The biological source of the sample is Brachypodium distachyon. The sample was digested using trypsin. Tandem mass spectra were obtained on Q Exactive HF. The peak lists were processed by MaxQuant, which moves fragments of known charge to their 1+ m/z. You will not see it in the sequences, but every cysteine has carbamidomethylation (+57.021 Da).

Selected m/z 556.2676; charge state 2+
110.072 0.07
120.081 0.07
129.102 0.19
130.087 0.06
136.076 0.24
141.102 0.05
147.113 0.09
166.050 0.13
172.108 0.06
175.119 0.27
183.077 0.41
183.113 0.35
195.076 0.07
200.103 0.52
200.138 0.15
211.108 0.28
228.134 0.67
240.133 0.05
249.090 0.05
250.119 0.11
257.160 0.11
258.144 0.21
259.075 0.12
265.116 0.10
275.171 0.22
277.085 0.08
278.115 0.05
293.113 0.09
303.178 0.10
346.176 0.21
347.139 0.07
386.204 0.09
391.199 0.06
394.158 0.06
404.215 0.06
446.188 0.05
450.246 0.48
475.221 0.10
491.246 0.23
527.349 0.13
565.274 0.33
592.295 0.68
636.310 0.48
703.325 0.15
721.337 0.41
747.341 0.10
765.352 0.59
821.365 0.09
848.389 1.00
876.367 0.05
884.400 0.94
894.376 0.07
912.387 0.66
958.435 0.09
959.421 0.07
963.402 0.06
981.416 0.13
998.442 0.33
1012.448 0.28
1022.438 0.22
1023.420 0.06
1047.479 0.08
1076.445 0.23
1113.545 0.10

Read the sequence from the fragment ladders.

With a charge of 2+, the precursor at m/z 556.2676 amounts to 1110.521 Da as a neutral molecule.

Stepping through the y ions from the C-terminus, beginning from water plus a proton (19.018):
y1 147.113: +128.095 = K
y2 275.171: +128.058 = Q
y3 404.215: +129.044 = E
y4 491.246: +87.031 = S
y5 592.295: +101.049 = T
y6 721.337: +129.042 = E
y7 884.400: +163.063 = Y
y8 998.442: +114.042 = N
MH+ minus the last y ion: 113.09 = L/I

We read the b series from the N-terminus, starting from a proton (1.007):
b2 228.134: +227.127 = maybe A + R, or L/I + N, or Q + V; order not shown
b3 391.199: +163.065 = Y

The peptide that matches is LNYETSEQK, with a calculated mass of 1110.519 Da. The steps do not tell L from I, so the letters chosen there are not shown by the ladders.

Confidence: 99%
Peak labels: 884.40: y7, 592.30: y5, 228.13: b2, 721.34: y6, 998.44: y8, 211.11: b2-NH3, 136.08: Imm-Y, 491.25: y4, 275.17: y2, 258.14: y2-NH3, 129.10: y1-H2O, 703.33: y6-H2O, 200.14: a2, 981.42: y8-NH3, 257.16: y2-H2O, 386.20: y3-H2O, 147.11: y1, 391.20: b3, 404.22: y3, 130.09: y1-NH3, 394.16: internal YET, 446.19: internal TSEQ